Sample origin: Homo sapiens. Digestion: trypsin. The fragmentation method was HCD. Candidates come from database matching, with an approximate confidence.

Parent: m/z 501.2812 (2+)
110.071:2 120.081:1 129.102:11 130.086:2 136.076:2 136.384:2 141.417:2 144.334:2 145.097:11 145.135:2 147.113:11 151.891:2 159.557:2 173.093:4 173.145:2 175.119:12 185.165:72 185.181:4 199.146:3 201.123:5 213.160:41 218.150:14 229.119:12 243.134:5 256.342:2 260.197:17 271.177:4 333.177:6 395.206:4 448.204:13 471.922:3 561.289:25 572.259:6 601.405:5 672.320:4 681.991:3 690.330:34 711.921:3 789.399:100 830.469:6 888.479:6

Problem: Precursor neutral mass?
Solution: Applying (m/z − 1.00728) × 2 yields 1000.548 Da.

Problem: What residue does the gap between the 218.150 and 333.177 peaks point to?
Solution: gap=115.027; residue=asparagine (N) with deamidation; residue mass=115.027

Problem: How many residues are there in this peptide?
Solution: Residue count: 9.

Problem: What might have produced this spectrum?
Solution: LVVEIDN[+0.9840]AK [confident, 99%]

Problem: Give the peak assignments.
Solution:
| m/z | ion |
|---|---|
| 789.399 | y7 |
| 185.165 | a2 |
| 213.160 | b2 |
| 690.330 | y6 |
| 561.289 | y5 |
| 218.150 | y2 |
| 448.204 | y4 |
| 229.119 | VE internal |
| 129.102 | y1-18 |
| 147.113 | y1 |
| 333.177 | y3 |
| 243.134 | EI internal |
| 201.123 | y2-17 |
| 395.206 | y7^2 |
| 672.320 | y6-18 |
| 199.146 | VV internal |
| 130.086 | y1-17 |

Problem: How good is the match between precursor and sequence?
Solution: The m/z calculates to 501.2793, so the error is +3.8 ppm.

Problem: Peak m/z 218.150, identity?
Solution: The peak at m/z 218.150 belongs to y2, i.e. the last 2 residues (AK), charge 1+.

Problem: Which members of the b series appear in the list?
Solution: b2.